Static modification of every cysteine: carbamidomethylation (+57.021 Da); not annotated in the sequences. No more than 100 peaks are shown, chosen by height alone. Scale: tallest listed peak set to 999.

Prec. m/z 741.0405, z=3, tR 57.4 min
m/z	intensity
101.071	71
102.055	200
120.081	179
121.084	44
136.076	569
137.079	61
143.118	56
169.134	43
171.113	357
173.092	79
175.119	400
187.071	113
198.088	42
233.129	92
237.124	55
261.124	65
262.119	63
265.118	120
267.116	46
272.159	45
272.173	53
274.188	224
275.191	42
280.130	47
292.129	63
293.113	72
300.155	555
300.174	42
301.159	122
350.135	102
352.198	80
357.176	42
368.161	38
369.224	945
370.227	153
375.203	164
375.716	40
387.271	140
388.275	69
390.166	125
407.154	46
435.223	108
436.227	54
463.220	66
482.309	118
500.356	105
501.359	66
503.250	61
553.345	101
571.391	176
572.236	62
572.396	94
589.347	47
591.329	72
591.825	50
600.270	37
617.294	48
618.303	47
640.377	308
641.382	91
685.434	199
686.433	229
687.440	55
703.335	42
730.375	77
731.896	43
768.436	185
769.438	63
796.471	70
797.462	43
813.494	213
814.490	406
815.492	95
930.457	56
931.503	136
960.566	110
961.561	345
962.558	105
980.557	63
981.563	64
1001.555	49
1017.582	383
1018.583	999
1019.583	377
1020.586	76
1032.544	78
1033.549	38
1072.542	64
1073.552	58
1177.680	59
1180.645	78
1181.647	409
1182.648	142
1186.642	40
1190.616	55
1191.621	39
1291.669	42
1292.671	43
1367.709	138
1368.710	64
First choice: EAPYELNITSATYQSAIPPR
Match confidence: near certain, 99%
Elemental formula: C99H153N25O33
Monoisotopic mass: 2220.1063 Da
Precursor error: -3.0 ppm
Intensity explained: 34%
Cleavages seen: 12 of 19
Protein's organism: Mycobacterium tuberculosis
Precursor neutral mass: 2220.100 Da
Order not fixed by the main ion series: E1-L6, N7-I8, S10-A11
Annotated peaks:
ion	m/z
y1	175.12
y2	272.17
y3	369.22
y4	482.31
y5	553.35
y6	640.38
y7	768.44
y8	931.50
y9	1032.54
y11	1190.62
y12	1291.67
b6	703.34
b8	930.46
y3-NH3	352.20
y7-H2O(2+)	375.72
b3-H2O	280.13
b5-H2O	572.24
a1	102.06
a2	173.09
internal SAI	272.16
internal ELN	357.18
internal PYE	390.17
internal PYEL	503.25
internal PYELN	617.29
internal PYELNI	730.38
imm(Q)	101.07
imm(Y)	136.08
imm(Y) iso1	137.08
y3 iso1	370.23
y6 iso1	641.38
y7 iso1	769.44
y9 iso1	1033.55
y11 iso1	1191.62
y12 iso1	1292.67
Further peaks fit a co-eluting peptide: LGEYGFQNALIVR, 2+, precursor 740.40. Ions: b2 171.11, y2 274.19, b3 300.16, y3 387.27, b4 463.22, y4 500.36, y5 571.39, y6 685.43, y7 813.49, y8 960.57, y9 1017.58, y10 1180.65

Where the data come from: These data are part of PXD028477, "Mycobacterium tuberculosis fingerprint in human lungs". The study's record names Homo sapiens and Mycobacterium tuberculosis H37Rv. The sample: material: exhaled breath condensate; extract: total protein, trypsin digest. Digested with trypsin. Instrument | Q Exactive HF-X.